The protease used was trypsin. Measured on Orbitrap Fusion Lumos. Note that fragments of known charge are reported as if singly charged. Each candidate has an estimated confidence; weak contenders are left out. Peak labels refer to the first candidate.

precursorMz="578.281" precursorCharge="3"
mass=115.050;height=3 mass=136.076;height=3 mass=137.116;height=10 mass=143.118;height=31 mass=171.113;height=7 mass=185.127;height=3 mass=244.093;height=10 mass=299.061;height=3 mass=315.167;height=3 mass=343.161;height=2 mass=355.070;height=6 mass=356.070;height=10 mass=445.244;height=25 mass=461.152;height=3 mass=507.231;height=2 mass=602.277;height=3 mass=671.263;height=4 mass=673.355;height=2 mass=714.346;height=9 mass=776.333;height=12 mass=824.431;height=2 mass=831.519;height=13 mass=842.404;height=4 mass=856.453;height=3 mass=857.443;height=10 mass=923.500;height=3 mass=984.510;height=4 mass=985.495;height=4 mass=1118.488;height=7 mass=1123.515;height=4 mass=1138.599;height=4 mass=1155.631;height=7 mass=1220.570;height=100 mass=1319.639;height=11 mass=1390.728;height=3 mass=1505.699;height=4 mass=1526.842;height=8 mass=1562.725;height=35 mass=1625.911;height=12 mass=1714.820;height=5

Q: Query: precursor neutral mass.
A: 1731.821 Da; that is (m/z − 1.00728) times 3.

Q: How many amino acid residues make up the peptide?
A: Number of residues: 17.

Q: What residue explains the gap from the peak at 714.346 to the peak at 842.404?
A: The gap amounts to 128.058; the matching residue is glutamine (Q) at residue mass 128.059.

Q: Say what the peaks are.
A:
* 185.127 = y1 +R[+10.0083]
* 445.244 = y3 +PY
* 714.346 = y6 +GPD
* 842.404 = y7 +Q
* 1123.515 = y10 +GSH
* 1220.570 = y11 +P
* 1319.639 = y12 +V
* 1505.699 = y14 +GE
* 1562.725 = y15 +G
* 171.113 = b2 +GL
* 602.277 = y11-NH3^2
* 143.118 = a2
* 115.050 = int GG
* 244.093 = int GGE
* 343.161 = int GGEV
* 507.231 = int PGSHQ
* 136.076 = imm(Y)

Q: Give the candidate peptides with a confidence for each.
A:
  GLGGEVPGSHQGPDPYR[+10.0083] | 0.99

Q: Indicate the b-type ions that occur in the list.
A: b2.